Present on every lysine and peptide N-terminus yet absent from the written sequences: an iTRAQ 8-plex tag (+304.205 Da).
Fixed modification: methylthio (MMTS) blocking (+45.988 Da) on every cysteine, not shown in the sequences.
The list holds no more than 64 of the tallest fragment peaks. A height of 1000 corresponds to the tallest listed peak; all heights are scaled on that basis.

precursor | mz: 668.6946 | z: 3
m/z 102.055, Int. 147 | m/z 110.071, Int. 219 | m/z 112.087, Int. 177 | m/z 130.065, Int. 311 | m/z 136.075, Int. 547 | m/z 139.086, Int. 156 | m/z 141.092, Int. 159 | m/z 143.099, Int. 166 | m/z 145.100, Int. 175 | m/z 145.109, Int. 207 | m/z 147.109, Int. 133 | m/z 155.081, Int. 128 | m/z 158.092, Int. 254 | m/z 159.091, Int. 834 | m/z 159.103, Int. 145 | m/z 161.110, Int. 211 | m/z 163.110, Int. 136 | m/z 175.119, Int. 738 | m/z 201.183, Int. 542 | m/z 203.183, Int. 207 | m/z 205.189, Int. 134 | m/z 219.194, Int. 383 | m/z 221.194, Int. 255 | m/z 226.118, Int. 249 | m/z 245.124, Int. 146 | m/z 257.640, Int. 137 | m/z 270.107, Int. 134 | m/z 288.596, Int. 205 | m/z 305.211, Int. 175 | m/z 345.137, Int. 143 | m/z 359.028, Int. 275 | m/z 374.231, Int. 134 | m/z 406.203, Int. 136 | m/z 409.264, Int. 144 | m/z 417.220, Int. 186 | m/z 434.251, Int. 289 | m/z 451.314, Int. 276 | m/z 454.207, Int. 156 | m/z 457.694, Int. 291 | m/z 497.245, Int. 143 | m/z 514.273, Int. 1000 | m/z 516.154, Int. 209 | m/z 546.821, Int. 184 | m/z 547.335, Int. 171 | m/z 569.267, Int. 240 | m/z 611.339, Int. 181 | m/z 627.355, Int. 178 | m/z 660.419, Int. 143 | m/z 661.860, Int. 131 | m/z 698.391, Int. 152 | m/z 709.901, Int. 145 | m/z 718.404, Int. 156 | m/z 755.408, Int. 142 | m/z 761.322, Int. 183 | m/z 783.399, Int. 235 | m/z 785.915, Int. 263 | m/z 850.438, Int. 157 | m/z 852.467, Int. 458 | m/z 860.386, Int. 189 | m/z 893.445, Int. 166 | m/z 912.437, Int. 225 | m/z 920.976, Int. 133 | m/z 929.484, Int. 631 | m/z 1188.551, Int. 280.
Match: EIIRFEETLYGSSR - 99%
Elemental formula: C82[13C]7H142N23[15N]O28
Calculated monoisotopic mass: 2003.0631 Da
Bond coverage: 10 of 13
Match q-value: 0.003
Precursor neutral mass: 2003.062 Da
Annotation:
| m/z | ion |
|---|---|
| 102.055 | immonium E |
| 112.087 | immonium R-NH3 |
| 136.075 | immonium Y |
| 158.092 | y1-NH3 |
| 175.119 | y1 |
| 245.124 | y2-NH3 |
| 305.211 | intact tag |
| 406.203 | y4 |
| 434.251 | b1 |
| 546.821 | b6(2+) |
| 547.335 | b2 |
| 569.267 | y5 |
| 611.339 | b7(2+) |
| 660.419 | b3 |
| 661.860 | b8(2+) |
| 709.901 | b9-NH3(2+) |
| 718.404 | b9(2+) |
| 783.399 | y7 |
| 785.915 | y13(2+) |
| 912.437 | y8 |
| 1188.551 | y10 |

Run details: The sample analysed here came from Triticum aestivum. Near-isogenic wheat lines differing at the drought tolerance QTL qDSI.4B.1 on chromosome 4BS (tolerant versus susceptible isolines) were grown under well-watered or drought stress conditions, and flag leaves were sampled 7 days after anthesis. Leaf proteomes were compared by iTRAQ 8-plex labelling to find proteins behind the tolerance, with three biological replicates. Recorded for this sample: strain: near-isogenic line pair qDSI.4B.1-8; material: flag leaf; time: 7 days after anthesis; fraction: 8. The digesting enzyme was trypsin. Instrument: Q Exactive HF.